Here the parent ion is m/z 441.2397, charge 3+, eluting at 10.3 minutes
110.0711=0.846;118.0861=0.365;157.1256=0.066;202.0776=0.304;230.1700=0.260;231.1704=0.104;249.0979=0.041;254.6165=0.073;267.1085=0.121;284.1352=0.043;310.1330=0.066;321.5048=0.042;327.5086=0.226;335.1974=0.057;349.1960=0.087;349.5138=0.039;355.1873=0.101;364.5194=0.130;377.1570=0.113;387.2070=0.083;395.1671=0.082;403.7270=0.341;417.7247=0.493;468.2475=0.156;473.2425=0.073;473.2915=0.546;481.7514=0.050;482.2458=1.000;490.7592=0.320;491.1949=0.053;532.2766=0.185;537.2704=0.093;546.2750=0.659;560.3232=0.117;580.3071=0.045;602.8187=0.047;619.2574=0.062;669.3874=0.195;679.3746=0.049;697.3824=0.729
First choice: K[+229.1629]DSHHEQLV (0.50) or [+229.1629]-KDSHHEQLV (0.40)
Positional isomers that this scan does not fully resolve.
Marked peaks under the best match: 482.25: b6++; 110.07: immonium H; 697.38: b4; 546.28: b7++; 473.29: b2; 417.72: b5++; 118.09: y1; 230.17: whole tag; 669.39: a4; 267.11: int. HE; 560.32: b3; 377.16: int. HEQ-H2O; 231.17: y2; 537.27: b7-H2O++; 349.20: b4++; 395.17: int. HEQ; 473.24: b6-H2O++; 679.37: b4-H2O; 602.82: b8++; 249.10: int. HE-H2O

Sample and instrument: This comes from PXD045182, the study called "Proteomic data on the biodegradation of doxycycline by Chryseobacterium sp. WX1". Sampled organism(s): Chryseobacterium sp. P567. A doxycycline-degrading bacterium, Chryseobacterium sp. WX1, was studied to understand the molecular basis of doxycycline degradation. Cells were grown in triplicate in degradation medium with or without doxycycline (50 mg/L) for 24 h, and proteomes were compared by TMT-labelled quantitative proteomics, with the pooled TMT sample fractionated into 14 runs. Sample details: strain: WX1; material: cells; time: 24 h; medium: doxycycline degradation medium. Cleavage enzyme: trypsin. MS instrument: Orbitrap Exploris 480 | fragmentation: HCD.